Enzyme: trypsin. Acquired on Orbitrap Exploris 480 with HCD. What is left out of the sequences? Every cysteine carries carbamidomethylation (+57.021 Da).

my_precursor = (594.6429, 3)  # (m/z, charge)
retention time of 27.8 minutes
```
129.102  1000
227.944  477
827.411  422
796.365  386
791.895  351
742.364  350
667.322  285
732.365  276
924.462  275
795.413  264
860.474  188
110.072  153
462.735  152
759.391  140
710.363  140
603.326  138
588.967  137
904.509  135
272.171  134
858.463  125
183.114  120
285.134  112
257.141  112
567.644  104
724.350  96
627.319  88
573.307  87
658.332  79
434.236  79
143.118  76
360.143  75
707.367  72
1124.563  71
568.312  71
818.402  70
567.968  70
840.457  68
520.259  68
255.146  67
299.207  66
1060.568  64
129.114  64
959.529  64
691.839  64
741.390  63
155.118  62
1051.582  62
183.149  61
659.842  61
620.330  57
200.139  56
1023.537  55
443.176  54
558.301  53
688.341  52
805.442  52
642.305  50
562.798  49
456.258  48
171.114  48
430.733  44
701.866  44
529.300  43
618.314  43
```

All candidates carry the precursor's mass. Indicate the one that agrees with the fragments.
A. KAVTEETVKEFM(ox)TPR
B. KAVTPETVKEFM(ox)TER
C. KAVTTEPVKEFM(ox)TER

Answer: A
Matched b and y ions stand at 21 for A, 6 for B and 6 for C.

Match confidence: high
Annotated peaks: 129.114 is imm(R); 143.118 is int AV-CO; 171.114 is int AV; 183.114 is b2-NH3; 200.139 is b2; 255.146 is y2-NH3; 272.171 is y2; 299.207 is b3; 360.143 is int TEE; 430.733 is y7-CH4SO^2; 456.258 is y4-CH4SO; 462.735 is y7^2; 520.259 is y4; 529.300 is b5; 558.301 is b10^2; 562.798 is y9^2; 573.307 is precursor-CH4SO^3; 588.967 is precursor-NH3^3; 603.326 is y5-CH4SO; 618.314 is y10-H2O^2; 627.319 is y10^2; 658.332 is b6; 667.322 is y5; 691.839 is y11^2; 710.363 is y12-CH4SO^2; 732.365 is y6-CH4SO; 741.390 is b7-H2O; 742.364 is y12^2; 759.391 is b7; 791.895 is y13^2; 795.413 is b14-H2O^2; 796.365 is y6; 818.402 is y14-H2O^2; 827.411 is y14^2; 840.457 is b8-H2O; 858.463 is b8; 924.462 is y7; 959.529 is y8-CH4SO; 1023.537 is y8; 1124.563 is y9